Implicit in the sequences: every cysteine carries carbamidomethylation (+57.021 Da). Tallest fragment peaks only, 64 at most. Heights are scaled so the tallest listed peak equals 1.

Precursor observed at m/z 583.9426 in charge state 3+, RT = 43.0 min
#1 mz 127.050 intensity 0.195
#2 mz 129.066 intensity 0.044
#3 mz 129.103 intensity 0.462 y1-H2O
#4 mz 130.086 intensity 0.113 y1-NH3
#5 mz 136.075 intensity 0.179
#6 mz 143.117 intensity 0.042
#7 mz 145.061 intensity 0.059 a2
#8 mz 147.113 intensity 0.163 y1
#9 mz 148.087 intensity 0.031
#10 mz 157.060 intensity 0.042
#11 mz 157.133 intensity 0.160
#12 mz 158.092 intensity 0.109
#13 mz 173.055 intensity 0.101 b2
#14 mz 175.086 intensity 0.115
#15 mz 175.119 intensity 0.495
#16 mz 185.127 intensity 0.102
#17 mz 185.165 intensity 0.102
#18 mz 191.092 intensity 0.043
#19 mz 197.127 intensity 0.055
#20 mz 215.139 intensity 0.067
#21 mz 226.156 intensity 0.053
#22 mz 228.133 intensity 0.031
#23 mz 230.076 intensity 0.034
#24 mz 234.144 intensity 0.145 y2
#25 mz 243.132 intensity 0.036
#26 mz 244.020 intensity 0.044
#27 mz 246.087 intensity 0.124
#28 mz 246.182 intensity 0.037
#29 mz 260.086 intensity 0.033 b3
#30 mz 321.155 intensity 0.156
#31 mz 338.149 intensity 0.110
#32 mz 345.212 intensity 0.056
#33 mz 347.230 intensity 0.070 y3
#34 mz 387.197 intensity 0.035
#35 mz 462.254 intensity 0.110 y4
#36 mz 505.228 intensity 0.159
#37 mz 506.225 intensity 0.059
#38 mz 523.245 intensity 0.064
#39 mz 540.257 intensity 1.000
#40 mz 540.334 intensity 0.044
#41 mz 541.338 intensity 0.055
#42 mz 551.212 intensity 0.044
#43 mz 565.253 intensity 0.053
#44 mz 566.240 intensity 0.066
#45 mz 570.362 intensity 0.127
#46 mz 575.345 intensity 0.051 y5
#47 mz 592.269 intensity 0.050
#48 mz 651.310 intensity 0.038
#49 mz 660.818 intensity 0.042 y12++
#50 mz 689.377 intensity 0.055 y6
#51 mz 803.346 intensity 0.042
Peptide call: GDSGLKDGSEDNLDLSK
P(correct): 0.99
Calculated monoisotopic mass: 1748.8065 Da
Precursor mass error: -0.3 ppm
Explained intensity: 25%
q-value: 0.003
Measured neutral mass: 1748.806 Da
Residues the ladder does not order: G1-D2, G4-L5, K6-D11

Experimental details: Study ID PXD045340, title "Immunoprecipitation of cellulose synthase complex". The origin of the sample is Arabidopsis thaliana. Conditions of this sample: material: seedlings; genotype: expressing LTi6b-GFP; treatment: control bait LTi6b-GFP; time: 10 days old; extract: GFP-Trap immunoprecipitation, on-bead trypsin digest. The enzyme used for digestion was trypsin. Instrument: Q Exactive (fragmentation by HCD).